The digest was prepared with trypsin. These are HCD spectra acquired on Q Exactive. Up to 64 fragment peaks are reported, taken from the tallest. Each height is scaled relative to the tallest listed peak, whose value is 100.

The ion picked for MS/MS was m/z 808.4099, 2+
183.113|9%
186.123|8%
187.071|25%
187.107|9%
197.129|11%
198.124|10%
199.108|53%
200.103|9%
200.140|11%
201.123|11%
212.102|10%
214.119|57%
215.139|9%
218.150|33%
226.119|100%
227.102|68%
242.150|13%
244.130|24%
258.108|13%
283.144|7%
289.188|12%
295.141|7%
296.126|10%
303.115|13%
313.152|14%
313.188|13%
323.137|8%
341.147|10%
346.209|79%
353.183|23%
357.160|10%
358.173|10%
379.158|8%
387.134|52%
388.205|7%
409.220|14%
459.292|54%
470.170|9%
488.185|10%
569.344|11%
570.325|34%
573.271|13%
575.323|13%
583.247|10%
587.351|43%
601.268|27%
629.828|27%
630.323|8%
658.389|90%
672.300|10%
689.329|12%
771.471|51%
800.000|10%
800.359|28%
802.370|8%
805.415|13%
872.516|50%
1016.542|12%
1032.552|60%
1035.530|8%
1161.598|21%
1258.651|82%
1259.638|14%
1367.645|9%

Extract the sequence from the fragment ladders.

A neutral mass of 1614.805 Da follows from the precursor at m/z 808.4099 with charge 2+.

y ladder from the C-terminus, baseline water + proton = 19.018:
y2 218.150: +199.132 = a mass that would fit A + K
y3 289.188: +71.038 = A
y4 346.209: +57.021 = G
y5 459.292: +113.083 = L/I
y6 587.351: +128.059 = Q
y7 658.389: +71.038 = A
y8 771.471: +113.082 = L/I
y9 872.516: +101.045 = T
y10 1032.552: +160.036 = C(+57.02)
y11 1161.598: +129.046 = E
y12 1258.651: +97.053 = P
Beyond the last y ion, up to the whole peptide (MH+): 357.16 = an unassigned stretch

Reading from the N-terminal end, the b series starts at a proton (1.007):
b ion 244.130: +243.123 = a mass that would fit D + K, or R + S
b ion 358.173: +114.043 = N

What the steps support is (243.123 Da)NPEC[Carbamidomethyl]TLAQLGA(199.132 Da); they leave the rest open. I and L are not distinguished.

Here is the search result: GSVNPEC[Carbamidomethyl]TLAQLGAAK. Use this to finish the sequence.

243.123 = GSV (calculated 243.122)
199.132 = AK (calculated 199.132)
Whole peptide: calculated 1614.804 Da, measured 1614.805.

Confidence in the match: confident
Fragment annotation: {"186.123": "VN-28 internal", "187.107": "SV internal", "197.129": "TL-18 internal", "199.108": "PE-28 internal", "200.103": "AQ internal", "200.140": "y2-18", "201.123": "y2-17", "212.102": "NP internal", "214.119": "VN internal", "215.139": "TL internal", "218.150": "y2", "226.119": "b3-18", "227.102": "PE internal", "242.150": "QL internal", "244.130": "b3", "289.188": "y3", "313.188": "LAQ internal", "341.147": "b4-17", "346.209": "y4", "358.173": "b4", "387.134": "PEC[Carbamidomethyl] internal", "459.292": "y5", "488.185": "PEC[Carbamidomethyl]T internal", "570.325": "y6-17", "587.351": "y6", "601.268": "PEC[Carbamidomethyl]TL internal", "629.828": "y12^2", "658.389": "y7", "672.300": "PEC[Carbamidomethyl]TLA internal", "771.471": "y8", "872.516": "y9", "1032.552": "y10", "1161.598": "y11", "1258.651": "y12"}